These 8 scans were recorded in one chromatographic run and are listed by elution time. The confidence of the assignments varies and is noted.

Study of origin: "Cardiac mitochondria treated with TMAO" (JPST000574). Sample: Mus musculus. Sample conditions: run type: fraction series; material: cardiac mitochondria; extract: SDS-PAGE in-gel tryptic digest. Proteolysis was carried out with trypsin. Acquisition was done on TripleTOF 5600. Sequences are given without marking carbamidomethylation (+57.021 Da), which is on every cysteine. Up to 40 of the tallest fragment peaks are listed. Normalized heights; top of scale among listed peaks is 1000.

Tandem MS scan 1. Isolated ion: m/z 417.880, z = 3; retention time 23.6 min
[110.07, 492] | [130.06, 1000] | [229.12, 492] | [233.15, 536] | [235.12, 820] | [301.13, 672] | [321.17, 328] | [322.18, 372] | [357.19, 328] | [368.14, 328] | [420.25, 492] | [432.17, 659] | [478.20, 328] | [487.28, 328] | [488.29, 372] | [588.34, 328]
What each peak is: [(588.34, "y5"), (235.12, "b2 +HP"), (478.20, "b4 +EN"), (357.19, "y3-NH3"), (110.07, "immonium H")]
Candidate: HPENWTLQAR [90%]
Modifications: none
Calculated monoisotopic mass: 1250.6156 Da
From protein: Uncharacterized protein (2310061I04Rik, Q3UM69)

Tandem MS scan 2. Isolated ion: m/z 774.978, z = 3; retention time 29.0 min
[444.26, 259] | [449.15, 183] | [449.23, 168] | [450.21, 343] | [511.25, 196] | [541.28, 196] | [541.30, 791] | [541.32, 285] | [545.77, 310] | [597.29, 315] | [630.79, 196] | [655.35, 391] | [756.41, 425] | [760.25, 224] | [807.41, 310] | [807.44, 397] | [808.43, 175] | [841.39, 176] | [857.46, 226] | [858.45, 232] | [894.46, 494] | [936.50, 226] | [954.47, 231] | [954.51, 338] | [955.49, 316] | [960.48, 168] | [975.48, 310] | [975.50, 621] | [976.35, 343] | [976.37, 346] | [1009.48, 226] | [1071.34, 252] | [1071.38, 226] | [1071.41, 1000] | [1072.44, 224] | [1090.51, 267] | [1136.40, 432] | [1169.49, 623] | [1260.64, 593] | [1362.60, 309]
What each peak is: [(450.21, "y4"), (597.29, "y5 +F"), (894.46, "y8 +SPL"), (1009.48, "y9 +D"), (1169.49, "y10 +C"), (976.37, "b8-H2O"), (1136.40, "b9-H2O")]
Candidate: ETGM[Oxidation]YHCVCCDSPLFSSEK [90%]
Modifications: oxidation on M4
Calculated monoisotopic mass: 2321.9061 Da
From protein: Methionine-R-sulfoxide reductase B2, mitochondrial (Msrb2, Q78J03)

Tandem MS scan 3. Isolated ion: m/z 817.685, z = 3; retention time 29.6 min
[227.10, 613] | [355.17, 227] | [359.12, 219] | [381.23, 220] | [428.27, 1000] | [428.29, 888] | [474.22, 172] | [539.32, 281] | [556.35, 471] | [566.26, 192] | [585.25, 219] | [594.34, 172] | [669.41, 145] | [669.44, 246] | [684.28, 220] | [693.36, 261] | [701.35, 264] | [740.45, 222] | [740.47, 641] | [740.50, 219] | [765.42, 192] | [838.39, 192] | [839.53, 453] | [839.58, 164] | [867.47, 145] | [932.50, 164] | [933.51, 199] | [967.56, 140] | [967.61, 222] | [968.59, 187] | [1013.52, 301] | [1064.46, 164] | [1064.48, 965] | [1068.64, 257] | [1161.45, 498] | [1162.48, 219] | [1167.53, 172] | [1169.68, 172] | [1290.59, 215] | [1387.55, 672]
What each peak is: [(838.39, "y7"), (1064.48, "y9 +PE"), (1290.59, "y11 +PE"), (227.10, "b2 +EP"), (1161.45, "b9"), (1387.55, "b11 +PE"), (684.28, "PEDENV internal")]
Candidate: EPTM[Oxidation]QWQEDPEPEDENVYAK [60%]

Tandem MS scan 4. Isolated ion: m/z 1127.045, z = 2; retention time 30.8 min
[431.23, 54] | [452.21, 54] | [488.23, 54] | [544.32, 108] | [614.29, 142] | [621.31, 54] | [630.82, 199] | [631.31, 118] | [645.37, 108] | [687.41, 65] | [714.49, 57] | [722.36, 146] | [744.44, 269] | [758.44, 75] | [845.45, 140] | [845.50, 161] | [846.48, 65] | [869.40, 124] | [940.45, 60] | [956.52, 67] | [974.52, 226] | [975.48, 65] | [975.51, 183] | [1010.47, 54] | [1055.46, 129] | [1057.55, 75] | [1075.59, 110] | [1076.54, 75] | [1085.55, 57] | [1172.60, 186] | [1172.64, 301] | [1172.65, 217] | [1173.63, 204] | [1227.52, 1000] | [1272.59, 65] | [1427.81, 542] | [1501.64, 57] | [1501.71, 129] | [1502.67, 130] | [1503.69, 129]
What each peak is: [(431.23, "y3 +QQR"), (544.32, "y4 +L"), (645.37, "y5 +T"), (758.44, "y6 +L")]
Candidate: VMVATQQEM[Oxidation]M[Oxidation]DAQLTLQQR [40%]; or VM[Oxidation]VATQQEM[Oxidation]MDAQLTLQQR [10%]; or VM[Oxidation]VATQQEMM[Oxidation]DAQLTLQQR [5%]
The doubt is over which residue is modified.

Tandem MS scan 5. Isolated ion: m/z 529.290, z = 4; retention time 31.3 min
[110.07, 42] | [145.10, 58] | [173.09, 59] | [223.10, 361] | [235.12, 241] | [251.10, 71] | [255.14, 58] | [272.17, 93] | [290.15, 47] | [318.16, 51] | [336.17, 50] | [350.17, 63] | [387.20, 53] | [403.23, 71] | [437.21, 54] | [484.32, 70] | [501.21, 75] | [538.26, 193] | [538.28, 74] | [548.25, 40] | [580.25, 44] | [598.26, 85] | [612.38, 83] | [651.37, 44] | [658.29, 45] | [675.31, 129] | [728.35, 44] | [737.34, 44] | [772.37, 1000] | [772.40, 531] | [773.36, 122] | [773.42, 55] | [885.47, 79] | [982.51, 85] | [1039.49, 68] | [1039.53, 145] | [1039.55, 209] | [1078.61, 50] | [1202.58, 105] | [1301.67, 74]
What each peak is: [(272.17, "y2 +PR"), (612.38, "y5 +QLV"), (1078.61, "y9"), (173.09, "b2 +TA"), (145.10, "a2")]
Candidate: TAVIQGIHTDHDTLQLVPR [90%]
Modifications: none
Calculated monoisotopic mass: 2113.1280 Da
From protein: Complex III assembly factor LYRM7 (Lyrm7, Q9DA03)

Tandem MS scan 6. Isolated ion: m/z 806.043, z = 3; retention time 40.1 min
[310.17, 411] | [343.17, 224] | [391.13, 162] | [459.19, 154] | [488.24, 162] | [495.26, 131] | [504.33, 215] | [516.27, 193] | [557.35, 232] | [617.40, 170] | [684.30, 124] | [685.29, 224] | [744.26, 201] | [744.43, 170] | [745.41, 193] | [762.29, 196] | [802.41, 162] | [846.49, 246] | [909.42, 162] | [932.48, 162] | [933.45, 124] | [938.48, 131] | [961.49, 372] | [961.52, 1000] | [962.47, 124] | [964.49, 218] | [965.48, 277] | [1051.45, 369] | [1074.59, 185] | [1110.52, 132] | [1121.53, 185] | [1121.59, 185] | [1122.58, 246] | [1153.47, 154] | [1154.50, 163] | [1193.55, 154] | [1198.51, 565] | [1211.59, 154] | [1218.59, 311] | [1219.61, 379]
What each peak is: [(310.17, "y2 +YK"), (1121.53, "y10"), (1218.59, "y11 +P"), (762.29, "b6"), (1051.45, "b9 +FAA"), (1198.51, "b10 +F"), (391.13, "DQM[Oxidation] internal")]
Candidate: EEIDQM[Oxidation]FAAFPPDVTGNLDYK [90%]
Modifications: oxidation on M6
Calculated monoisotopic mass: 2415.0940 Da
From protein: Myosin regulatory light chain 2, ventricular/cardiac muscle isoform (Myl2, P51667)

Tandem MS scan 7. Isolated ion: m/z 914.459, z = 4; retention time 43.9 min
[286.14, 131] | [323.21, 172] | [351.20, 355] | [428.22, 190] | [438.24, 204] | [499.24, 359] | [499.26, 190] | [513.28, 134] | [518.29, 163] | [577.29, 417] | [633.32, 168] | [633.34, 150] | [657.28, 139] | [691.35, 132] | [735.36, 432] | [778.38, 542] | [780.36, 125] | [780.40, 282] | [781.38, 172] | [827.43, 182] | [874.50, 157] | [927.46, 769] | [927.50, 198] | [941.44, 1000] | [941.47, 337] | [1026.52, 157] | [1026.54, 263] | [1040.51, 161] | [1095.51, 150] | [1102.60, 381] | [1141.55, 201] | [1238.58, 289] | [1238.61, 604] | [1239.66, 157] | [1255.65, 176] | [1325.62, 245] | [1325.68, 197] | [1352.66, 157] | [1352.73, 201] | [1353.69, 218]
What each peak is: [(351.20, "y3 +GFK"), (577.29, "y5 +PE"), (691.35, "y6 +N"), (778.38, "y7 +S"), (941.44, "y8 +Y"), (1040.51, "y9 +V"), (1141.55, "y10 +T"), (1238.61, "y11 +P"), (1325.62, "y12 +S"), (927.46, "y17-NH3++"), (286.14, "SPT internal"), (323.21, "KPP internal"), (428.22, "DPSK internal"), (438.24, "PGPVS internal")]
Candidate: [Acetyl]-AAPGPVSPEAPFDPSKPPVIEGFSPTVYSNPEGFK [85%]
Modifications: acetylation on the N-terminus
Calculated monoisotopic mass: 3653.7930 Da
From protein: HIG1 domain family member 2A (Higd2a, Q9CQJ1)

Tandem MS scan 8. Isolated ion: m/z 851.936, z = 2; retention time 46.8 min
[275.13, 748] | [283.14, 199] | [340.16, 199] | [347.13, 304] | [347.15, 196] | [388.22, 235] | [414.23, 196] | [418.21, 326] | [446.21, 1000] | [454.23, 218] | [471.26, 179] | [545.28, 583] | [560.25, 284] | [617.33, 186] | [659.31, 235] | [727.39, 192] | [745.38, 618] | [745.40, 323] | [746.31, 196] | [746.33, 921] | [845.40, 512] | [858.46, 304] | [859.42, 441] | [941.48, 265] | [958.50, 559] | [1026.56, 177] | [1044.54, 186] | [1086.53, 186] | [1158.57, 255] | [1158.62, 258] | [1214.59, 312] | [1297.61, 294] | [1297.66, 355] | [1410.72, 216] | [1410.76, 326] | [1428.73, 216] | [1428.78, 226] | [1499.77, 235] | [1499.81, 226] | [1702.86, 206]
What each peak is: [(388.22, "y4"), (617.33, "y6 +QT"), (958.50, "y9 +QGR"), (347.13, "b3 +M[Oxidation]QA"), (1086.53, "b10"), (1214.59, "b11 +Q"), (941.48, "y9-NH3"), (1410.72, "y14-NH3"), (283.14, "b3-CH4SO"), (1297.61, "b12-H2O")]
Candidate: M[Oxidation]QAEVVAQGRQTPSGK [90%]
Modifications: oxidation on M1
Calculated monoisotopic mass: 1701.8468 Da
From protein: Homeobox-containing protein 1 (Hmbox1, H3BK13)